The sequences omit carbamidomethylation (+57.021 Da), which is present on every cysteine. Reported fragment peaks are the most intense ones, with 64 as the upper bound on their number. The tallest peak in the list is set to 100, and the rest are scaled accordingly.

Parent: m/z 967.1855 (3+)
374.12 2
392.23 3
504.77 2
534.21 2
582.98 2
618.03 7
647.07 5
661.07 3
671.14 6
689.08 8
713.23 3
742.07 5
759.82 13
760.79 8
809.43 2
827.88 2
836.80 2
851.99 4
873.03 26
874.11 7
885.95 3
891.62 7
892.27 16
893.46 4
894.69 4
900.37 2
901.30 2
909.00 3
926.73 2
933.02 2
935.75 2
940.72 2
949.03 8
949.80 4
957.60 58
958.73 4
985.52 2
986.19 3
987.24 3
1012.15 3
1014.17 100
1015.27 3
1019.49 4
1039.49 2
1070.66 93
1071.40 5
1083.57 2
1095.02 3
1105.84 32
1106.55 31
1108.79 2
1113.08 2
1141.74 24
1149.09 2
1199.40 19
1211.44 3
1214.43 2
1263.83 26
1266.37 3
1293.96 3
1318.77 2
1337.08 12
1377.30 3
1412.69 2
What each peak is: y12 = 1412.69, y16++ = 957.60, y17++ +I = 1014.17, y18++ +I = 1070.66, y19++ +A = 1105.84, y20++ +A = 1141.74, y21++ +D = 1199.40, y23++ +M[Oxidation]E = 1337.08, b5 = 618.03, b6 +A = 689.08, b8 +AI = 873.03, b9 +I = 986.19, b24++ = 1377.30, b7-H2O = 742.07, y22++ or b22++ = 1263.83, b8 isotope = 874.11
Candidates: {"LIM[Oxidation]EDAAIIPLYQEAETQLRNPNLK": "99%"}
Modifications: oxidation on M3; Formula: C128H211N33O41S; Calculated mass: 2898.5161 Da; Precursor error: +6.4 ppm; Explained intensity: 68%; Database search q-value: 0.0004; From protein: Peptide/nickel transport system substrate-binding protein/oligopeptide transport system substrate-binding protein (C8U37_10839, A0A2T5IKX0); Location: 505-529; Observed mass: 2898.535 Da; Order not fixed by the main ion series: M3-E4, P10-Q13, E14-L24

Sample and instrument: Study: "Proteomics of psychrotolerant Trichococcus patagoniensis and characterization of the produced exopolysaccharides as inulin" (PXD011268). The material is from Trichococcus patagoniensis. Sample conditions: strain: DSM 18806T; material: cells; treatment: growth at 0 °C; extract: French press lysate, in-gel tryptic digest; fraction: gel slice b. Digestion: trypsin. The instrument in this experiment was LTQ Orbitrap; ions were fragmented by CID. Expect fragment mass errors of up to 0.5 m/z.